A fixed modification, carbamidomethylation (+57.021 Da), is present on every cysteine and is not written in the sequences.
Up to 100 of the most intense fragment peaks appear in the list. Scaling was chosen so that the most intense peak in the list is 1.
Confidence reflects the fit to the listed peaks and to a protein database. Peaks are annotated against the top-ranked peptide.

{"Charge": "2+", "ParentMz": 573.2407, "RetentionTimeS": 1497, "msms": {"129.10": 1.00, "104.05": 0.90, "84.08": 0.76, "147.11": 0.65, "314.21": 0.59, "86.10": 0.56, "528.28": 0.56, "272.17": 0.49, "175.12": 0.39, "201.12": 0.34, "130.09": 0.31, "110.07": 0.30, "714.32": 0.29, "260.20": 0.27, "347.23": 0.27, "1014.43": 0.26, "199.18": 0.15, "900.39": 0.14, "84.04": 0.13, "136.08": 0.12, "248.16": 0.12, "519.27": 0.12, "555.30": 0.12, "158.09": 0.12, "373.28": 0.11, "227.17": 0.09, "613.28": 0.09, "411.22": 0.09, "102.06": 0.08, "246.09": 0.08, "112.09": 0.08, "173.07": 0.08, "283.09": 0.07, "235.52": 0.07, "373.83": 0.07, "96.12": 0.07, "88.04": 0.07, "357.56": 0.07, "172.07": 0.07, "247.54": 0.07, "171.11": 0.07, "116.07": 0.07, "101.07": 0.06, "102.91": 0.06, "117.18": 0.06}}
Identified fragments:
147.11,y1 +K
248.16,y2 +T
411.22,y3 +Y
613.28,y5 +SD
714.32,y6 +T
900.39,y8 +GE
1014.43,y9 +N
246.09,b2 +MN
129.10,y1-H2O
130.09,y1-NH3
84.04,immonium E-H2O
84.08,immonium K-NH3
88.04,immonium D
102.06,immonium E
104.05,immonium M
136.08,immonium Y
Matches:
  MNGETSDYTK: 0.99
Molecular formula: C46H72N12O20S
Precursor mass error: -3.3 ppm
Matched intensity: 48%
Backbone bonds with an ion: 7 of 9
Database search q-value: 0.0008
Protein: receptor protein-tyrosine kinase (MEDL_3471, A0A8S3PYB7)
Protein positions: 835-844
Taxon: Mytilus edulis
Order not shown by the fragments: G3-E4, S6-D7

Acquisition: The sample is from Mytilus edulis. Sample conditions: material: digestive gland mitochondria; extract: phosphoprotein enrichment; treatment: normoxic control. Digestion: trypsin. Run on Q Exactive.